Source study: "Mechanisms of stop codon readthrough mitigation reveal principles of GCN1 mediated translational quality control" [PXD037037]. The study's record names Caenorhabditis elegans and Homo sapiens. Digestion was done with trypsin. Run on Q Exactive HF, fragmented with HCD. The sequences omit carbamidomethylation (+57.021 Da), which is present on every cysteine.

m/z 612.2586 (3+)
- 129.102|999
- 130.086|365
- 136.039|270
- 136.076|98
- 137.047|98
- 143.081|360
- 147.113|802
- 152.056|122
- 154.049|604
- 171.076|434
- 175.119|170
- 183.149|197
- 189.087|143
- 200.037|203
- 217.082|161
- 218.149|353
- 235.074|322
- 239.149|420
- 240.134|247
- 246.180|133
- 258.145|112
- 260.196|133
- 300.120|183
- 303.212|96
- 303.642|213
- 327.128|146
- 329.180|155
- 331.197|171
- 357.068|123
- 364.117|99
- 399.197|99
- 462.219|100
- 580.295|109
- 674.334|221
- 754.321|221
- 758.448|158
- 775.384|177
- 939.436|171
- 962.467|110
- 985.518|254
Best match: SM[Oxidation]EAGSSTEGKYEDEAK 0.90
Modifications: oxidation on M2 | Elemental formula: C73H115N19O34S | Calculated monoisotopic mass: 1833.7575 Da | Intensity explained: 45% | Cleavages seen: 7 of 16 | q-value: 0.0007 | Taxon: Homo sapiens
Peak annotations: 147.113 is y1+ | 218.149 is y2+ | 462.219 is y4+ | 754.321 is y6+ | 939.436 is y8+ | 235.074 is b2+ | 364.117 is b3+ | 129.102 is y1-H2O+ | 130.086 is y1-NH3+ | 329.180 is y3-H2O+ | 171.076 is b2-CH4SO+ | 300.120 is b3-CH4SO+ | 136.076 is immonium Y